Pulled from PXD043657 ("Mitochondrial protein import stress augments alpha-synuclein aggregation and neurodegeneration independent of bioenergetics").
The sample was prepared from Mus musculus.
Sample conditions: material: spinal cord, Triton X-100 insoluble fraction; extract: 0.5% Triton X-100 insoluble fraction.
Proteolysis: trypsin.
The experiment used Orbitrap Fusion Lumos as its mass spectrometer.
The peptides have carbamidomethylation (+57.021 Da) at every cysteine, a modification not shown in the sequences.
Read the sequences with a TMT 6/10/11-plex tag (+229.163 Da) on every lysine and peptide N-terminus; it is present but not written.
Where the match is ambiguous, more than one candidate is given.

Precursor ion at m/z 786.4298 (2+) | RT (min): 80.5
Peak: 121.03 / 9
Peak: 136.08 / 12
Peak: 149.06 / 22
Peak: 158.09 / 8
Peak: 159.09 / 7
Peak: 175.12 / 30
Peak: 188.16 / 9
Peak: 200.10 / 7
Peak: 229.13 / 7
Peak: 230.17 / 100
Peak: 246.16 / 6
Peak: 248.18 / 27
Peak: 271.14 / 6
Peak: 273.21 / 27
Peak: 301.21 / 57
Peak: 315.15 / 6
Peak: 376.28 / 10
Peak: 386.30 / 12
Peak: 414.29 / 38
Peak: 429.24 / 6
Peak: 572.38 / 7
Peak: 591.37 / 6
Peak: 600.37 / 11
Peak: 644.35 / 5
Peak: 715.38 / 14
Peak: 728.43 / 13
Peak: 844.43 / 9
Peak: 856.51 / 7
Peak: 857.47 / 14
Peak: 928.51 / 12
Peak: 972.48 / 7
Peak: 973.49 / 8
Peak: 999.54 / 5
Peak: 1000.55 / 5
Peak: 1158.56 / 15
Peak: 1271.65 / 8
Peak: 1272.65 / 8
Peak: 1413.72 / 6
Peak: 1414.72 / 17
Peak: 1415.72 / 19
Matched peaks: 175.12 is y1, 246.16 is y2, 644.35 is y6, 715.38 is y7, 844.43 is y8, 972.48 is y9, 1158.56 is y10, 1271.65 is y11, 301.21 is b1, 414.29 is b2, 600.37 is b3, 728.43 is b4, 857.47 is b5, 928.51 is b6, 999.54 is b7, 158.09 is y1-NH3, 229.13 is y2-NH3, 273.21 is a1, 386.30 is a2, 572.38 is a3, 200.10 is int. AQ, 271.14 is int. AAQ, 315.15 is int. WQ, 159.09 is Imm-W, 230.17 is whole tag, 973.49 is y9 iso1, 1000.55 is b7 iso1, 1272.65 is y11 iso1
Best match: ALWQEAAQAQAR 99%
Mods: only the fixed ones; Molecular formula: C66[13C]4H111N20[15N]O20; Calculated monoisotopic mass: 1570.8419 Da; Mass error: +2.0 ppm; Bonds covered: 9 of 11; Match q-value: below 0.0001; Observed mass: 1570.845 Da; Residues whose order the peaks leave open: Q8-Q10